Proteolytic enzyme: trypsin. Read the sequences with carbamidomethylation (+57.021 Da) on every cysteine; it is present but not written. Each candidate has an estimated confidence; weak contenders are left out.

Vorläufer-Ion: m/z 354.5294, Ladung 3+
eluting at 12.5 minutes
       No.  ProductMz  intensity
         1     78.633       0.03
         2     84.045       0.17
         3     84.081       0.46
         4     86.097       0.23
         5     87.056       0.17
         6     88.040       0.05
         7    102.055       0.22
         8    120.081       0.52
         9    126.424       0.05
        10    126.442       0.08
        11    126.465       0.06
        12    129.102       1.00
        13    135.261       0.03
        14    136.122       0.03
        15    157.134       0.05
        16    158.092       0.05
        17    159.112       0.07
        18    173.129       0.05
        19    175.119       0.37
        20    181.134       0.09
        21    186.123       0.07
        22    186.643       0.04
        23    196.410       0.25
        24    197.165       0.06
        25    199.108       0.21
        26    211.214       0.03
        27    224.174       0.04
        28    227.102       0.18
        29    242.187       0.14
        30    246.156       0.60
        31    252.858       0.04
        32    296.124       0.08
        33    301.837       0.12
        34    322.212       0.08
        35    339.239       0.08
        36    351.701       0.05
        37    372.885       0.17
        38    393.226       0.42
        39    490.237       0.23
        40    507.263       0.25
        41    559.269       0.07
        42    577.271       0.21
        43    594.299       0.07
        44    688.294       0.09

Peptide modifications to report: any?
None.

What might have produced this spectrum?
  KLPESNFAR	0.99

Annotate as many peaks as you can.
y2: 246.156
imm(F): 120.081
imm(K-NH3): 84.081
y3: 393.226
y1: 175.119
y4: 507.263
y4-NH3: 490.237
imm(L/I): 86.097
imm(E): 102.055
int(PE-CO): 199.108
y5-NH3: 577.271
int(PE): 227.102
imm(E-H2O): 84.045
imm(N): 87.056
b2: 242.187
b3: 339.239
b3-NH3: 322.212
y5: 594.299
y1-NH3: 158.092
b2-H2O: 224.174